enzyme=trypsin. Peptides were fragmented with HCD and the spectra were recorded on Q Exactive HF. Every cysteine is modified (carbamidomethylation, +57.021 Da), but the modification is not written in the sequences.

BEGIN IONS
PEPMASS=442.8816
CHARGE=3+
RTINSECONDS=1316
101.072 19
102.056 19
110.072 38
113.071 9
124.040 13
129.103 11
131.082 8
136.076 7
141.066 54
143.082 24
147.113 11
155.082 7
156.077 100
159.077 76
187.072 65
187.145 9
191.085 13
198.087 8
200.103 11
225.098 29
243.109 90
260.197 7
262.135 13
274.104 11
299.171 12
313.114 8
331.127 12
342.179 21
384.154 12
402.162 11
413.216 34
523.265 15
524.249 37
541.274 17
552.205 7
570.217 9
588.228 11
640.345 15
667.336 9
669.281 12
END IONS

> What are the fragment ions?
101.07: imm. Q
102.06: imm. E
110.07: imm. H
156.08: y1+
159.08: a2+
187.07: b2+
200.10: internal QA
225.10: y2-H2O+
243.11: y2+
262.14: y5-H2O++
274.10: internal TGD
299.17: internal VQA
331.13: internal GTGD
342.18: y3+
413.22: y4+
523.27: y5-H2O+
524.25: y5-NH3+
541.27: y5+
570.22: b7-H2O+
588.23: b7+
640.35: y6+
669.28: b8-H2O+

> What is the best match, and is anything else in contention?
1) GEAGTGDVVQAVSH | 99%

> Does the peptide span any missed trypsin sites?
No, none.